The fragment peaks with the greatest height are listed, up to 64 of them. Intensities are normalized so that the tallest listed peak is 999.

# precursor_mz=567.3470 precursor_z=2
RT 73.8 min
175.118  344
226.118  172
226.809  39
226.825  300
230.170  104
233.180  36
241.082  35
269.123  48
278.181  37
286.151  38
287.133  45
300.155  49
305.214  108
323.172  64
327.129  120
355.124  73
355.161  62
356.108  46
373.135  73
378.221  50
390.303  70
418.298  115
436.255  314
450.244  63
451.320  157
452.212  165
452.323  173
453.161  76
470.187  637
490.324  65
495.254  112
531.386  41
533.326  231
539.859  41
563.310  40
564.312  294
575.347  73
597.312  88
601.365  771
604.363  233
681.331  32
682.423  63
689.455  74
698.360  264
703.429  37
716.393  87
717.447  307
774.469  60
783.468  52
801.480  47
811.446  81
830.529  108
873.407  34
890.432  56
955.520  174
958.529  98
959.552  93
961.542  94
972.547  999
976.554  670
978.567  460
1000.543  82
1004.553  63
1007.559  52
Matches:
#1 [+304.2071]-LDALLER [98%]
Molecular formula: C44[13C]7H89N11[15N]2O15
Calculated monoisotopic mass: 1132.6777 Da
Mass error: +1.6 ppm
Explained intensity: 27%
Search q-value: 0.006
Precursor neutral mass: 1132.679 Da
Interpreted peaks:
175.118  344 "y1"
226.118  172 "none"
226.809  39 "none"
226.825  300 "none"
230.170  104 "none"
233.180  36 "none"
241.082  35 "none"
269.123  48 "none"
278.181  37 "none"
286.151  38 "y2-H2O"
287.133  45 "y2-NH3"
300.155  49 "int DAL"
305.214  108 "cleaved tag"
323.172  64 "none"
327.129  120 "none"
355.124  73 "none"
355.161  62 "none"
356.108  46 "none"
373.135  73 "none"
378.221  50 "none"
390.303  70 "a1"
418.298  115 "b1"
436.255  314 "none"
450.244  63 "none"
451.320  157 "none"
452.212  165 "none"
452.323  173 "none"
453.161  76 "none"
470.187  637 "none"
490.324  65 "none"
495.254  112 "none"
531.386  41 "none"
533.326  231 "b2"
539.859  41 "none"
563.310  40 "none"
564.312  294 "none"
575.347  73 "none"
597.312  88 "none"
601.365  771 "y5"
604.363  233 "b3"
681.331  32 "none"
682.423  63 "none"
689.455  74 "a4"
698.360  264 "none"
703.429  37 "none"
716.393  87 "y6"
717.447  307 "b4"
774.469  60 "none"
783.468  52 "none"
801.480  47 "none"
811.446  81 "none"
830.529  108 "b5"
873.407  34 "none"
890.432  56 "none"
955.520  174 "none"
958.529  98 "none"
959.552  93 "none"
961.542  94 "none"
972.547  999 "none"
976.554  670 "none"
978.567  460 "none"
1000.543  82 "none"
1004.553  63 "none"
1007.559  52 "none"

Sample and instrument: Protease for the digest: trypsin. The mass spectrometer was Orbitrap Fusion Lumos.